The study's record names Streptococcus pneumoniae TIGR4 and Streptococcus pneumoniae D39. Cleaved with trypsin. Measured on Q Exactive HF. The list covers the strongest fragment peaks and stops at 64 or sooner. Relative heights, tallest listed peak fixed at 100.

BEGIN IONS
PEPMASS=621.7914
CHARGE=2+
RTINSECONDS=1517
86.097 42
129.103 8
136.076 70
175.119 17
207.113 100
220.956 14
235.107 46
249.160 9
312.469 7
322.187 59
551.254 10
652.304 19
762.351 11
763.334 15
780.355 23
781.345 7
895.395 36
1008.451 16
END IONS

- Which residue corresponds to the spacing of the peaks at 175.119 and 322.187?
  The separation is 147.068, consistent with phenylalanine (F) at residue mass 147.068.

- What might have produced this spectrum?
  AYLDQTNDFR
How sure: 99%

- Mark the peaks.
  207.113 (a2), 136.076 (Imm-Y), 322.187 (y2), 235.107 (b2), 86.097 (Imm-L/I), 895.395 (y7), 780.355 (y6), 652.304 (y5), 175.119 (y1), 763.334 (y6-NH3), 762.351 (y6-H2O), 551.254 (y4)

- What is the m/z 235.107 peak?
  For m/z 235.107, the assignment is b2: the first 2 residues (AY), charge 1+.

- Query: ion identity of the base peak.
  The ion observed at m/z 207.113 is a2. It represents the first 2 residues (AY), charge 1+, minus CO.